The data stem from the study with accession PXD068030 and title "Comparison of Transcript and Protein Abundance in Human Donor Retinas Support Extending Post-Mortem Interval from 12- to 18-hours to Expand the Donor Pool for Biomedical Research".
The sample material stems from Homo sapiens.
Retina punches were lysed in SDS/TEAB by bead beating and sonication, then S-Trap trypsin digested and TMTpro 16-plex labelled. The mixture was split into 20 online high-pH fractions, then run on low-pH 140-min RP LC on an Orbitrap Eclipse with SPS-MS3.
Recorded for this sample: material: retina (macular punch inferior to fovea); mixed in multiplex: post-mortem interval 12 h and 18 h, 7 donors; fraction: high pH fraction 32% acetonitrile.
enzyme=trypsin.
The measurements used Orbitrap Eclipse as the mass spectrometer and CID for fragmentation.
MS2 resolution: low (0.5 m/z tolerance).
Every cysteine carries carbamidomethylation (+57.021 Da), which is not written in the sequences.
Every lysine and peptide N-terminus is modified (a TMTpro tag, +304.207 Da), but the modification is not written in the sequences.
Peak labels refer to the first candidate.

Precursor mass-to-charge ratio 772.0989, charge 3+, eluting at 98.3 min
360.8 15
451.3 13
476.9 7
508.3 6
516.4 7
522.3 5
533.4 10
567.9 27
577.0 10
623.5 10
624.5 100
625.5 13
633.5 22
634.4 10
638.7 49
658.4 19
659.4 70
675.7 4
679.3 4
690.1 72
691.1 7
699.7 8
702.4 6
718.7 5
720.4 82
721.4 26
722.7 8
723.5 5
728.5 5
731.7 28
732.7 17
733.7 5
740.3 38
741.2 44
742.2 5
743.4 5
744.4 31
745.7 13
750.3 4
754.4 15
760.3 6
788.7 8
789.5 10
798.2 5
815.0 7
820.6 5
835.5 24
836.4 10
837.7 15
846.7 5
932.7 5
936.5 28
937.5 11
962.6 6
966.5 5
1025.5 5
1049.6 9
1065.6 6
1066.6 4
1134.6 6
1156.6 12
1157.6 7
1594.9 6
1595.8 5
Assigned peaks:
- y1, 451.3
- y2, 508.3
- y3, 623.5
- y4, 720.4
- y4(2+), 360.8
- y5, 835.5
- y6, 936.5
- y7, 1049.6
- b4, 789.5
- b6, 1065.6
- b6(2+), 533.4
- b7(2+), 577.0
- b8(2+), 633.5
- b9(2+), 690.1
- b10(2+), 740.3
- b11, 1594.9
- b11(2+), 798.2
- b12(2+), 846.7
- b14(2+), 932.7
- y4-H2O, 702.4
- y7-H2O(2+), 516.4
- y11-H2O(2+), 754.4
- b7-H2O, 1134.6
- b7-H2O(2+), 567.9
- b8-H2O(2+), 624.5
- b10-H2O(2+), 731.7
- b12-H2O(2+), 837.7
- y4 iso1, 721.4
- y5 iso1, 836.4
- y6 iso1, 937.5
- b6 iso1, 1066.6
- b11 iso1, 1595.8
Putative peptide: NIQEYLSILTDPDGK
P(correct): 99%
Calculated monoisotopic mass: 2313.2713 Da; Precursor error: +1.5 ppm; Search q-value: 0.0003; Protein: Apolipoprotein B-100 (APOB, P04114); Position in protein: 4447-4461; Organism: Homo sapiens; Precursor neutral mass: 2313.275 Da; Order not fixed by the main ion series: N1-E4, Y5-L6